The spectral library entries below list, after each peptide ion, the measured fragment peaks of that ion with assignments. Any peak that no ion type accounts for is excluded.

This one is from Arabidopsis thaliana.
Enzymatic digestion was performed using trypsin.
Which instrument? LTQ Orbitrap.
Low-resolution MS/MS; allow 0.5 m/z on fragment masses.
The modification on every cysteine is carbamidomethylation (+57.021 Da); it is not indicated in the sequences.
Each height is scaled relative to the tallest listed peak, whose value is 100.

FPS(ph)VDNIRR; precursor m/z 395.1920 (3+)
217.14 -> I=3 "a2"
245.03 -> I=7 "b2"
279.74 -> I=18 "y4++"
337.25 -> I=5 "y5++"
346.28 -> I=87 "y8+++"
362.65 -> I=40 "precursor-H3PO4+++"
386.65 -> I=9 "y6++"
421.41 -> I=49 "y7-H3PO4++"
469.95 -> I=100 "y8-H3PO4++ or y7++"
505.36 -> I=4 "b8++"
518.74 -> I=7 "y8++"
626.30 -> I=4 "b5"
Conf.: 0.99